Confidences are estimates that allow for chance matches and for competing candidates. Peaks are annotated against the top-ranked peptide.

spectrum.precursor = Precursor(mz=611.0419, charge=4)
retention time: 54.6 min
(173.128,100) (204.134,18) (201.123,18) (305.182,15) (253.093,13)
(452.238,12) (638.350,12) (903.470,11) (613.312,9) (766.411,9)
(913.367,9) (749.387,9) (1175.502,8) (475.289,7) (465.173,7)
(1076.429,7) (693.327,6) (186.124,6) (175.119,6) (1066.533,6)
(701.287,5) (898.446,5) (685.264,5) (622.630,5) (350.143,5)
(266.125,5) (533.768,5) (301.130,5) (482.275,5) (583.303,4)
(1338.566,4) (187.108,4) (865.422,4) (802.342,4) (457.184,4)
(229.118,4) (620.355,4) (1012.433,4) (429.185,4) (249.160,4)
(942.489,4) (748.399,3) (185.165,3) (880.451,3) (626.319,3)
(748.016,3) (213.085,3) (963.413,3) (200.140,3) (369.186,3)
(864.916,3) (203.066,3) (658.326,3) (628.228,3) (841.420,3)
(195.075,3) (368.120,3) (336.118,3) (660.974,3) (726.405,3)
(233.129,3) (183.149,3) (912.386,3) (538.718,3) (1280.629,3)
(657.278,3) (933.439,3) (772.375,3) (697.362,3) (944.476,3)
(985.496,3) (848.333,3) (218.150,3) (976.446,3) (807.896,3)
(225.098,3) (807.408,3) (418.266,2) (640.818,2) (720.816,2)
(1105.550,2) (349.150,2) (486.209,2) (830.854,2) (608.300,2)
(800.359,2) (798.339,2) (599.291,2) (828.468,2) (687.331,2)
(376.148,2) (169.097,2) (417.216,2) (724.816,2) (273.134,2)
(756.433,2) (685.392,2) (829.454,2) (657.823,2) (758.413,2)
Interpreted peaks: 173.128: a2+, 186.124: y2-H2O+, 187.108: y2-NH3+, 201.123: b2+, 204.134: y2+, 213.085: int. PD, 225.098: int. DH-CO, 229.118: int. LD, 253.093: int. DH, 266.125: int. HQ, 273.134: int. YH-CO, 301.130: int. YH, 305.182: y3+, 336.118: int. DGY, 349.150: int. QYG, 368.120: int. DHD, 376.148: int. YPD, 418.266: y4+, 429.185: int. YHQ, 452.238: y8++, 465.173: int. PDHD, 475.289: y5+, 486.209: int. HQYG, 533.768: y9++, 583.303: y10++, 622.630: y16+++, 638.350: y6+, 640.818: y11++, 660.974: y17+++, 693.327: y18+++, 697.362: y12++, 748.399: y7-H2O+, 749.387: y7-NH3+, 766.411: y7+, 807.408: y14++, 864.916: y15++, 865.422: y15++ iso1, 903.470: y8+, 933.439: y16++, 1012.433: b17++, 1066.533: y9+, 1280.629: y11+
First choice: SLYPDHDGYLDVYHQYGLTGK (confidence 99%)
Formula: C112H157N27O35
Calculated mass: 2440.1335 Da
Precursor mass error: +2.0 ppm
Protein match: Guanine deaminase (guaD, P76641)
Residues whose order the peaks leave open: S1-L2, G8-Y9, G20-K21

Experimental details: The origin of the sample is Escherichia coli. Peptides were produced with trypsin as the protease. Setup: Q Exactive, HCD.